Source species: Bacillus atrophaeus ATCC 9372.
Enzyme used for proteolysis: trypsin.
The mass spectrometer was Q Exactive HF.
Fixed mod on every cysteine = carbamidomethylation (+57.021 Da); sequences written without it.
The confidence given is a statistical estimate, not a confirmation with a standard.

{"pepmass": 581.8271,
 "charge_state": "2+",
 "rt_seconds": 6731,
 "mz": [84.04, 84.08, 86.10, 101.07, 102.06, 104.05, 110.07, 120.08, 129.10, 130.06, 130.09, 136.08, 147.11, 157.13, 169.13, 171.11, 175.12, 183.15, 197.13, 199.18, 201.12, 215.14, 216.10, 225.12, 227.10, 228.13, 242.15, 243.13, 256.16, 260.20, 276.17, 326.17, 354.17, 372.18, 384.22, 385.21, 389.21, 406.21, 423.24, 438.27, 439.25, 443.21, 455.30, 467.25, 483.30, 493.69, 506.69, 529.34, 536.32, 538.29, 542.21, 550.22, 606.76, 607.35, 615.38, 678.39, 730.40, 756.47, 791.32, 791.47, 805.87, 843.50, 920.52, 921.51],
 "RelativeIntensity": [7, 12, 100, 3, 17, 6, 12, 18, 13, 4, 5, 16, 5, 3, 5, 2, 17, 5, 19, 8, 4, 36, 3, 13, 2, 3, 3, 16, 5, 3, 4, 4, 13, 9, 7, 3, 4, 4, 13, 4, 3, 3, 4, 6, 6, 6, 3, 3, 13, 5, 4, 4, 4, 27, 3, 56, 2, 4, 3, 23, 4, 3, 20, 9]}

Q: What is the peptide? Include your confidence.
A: ELEIAAIFTR - 99%

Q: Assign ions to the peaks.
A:
ion	m/z
y1 +R	175.12
y2 +T	276.17
y3 +F	423.24
y4 +I	536.32
y5 +A	607.35
y6 +A	678.39
y7 +I	791.47
y8 +E	920.52
b2 +EL	243.13
b3 +E	372.18
y3-NH3	406.21
b2-H2O	225.12
b3-H2O	354.17
b4-H2O	467.25
b5-H2O	538.29
a1	102.06
a2	215.14
IAA internal	256.16
EIAA internal	385.21
imm E-H2O	84.04
imm L/I	86.10
imm F	120.08

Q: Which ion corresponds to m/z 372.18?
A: The ion b3 gives the peak at m/z 372.18; it corresponds to the first 3 residues (ELE), charge 1+.

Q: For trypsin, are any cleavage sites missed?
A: No missed sites.

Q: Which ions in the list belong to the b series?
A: b2 and b3.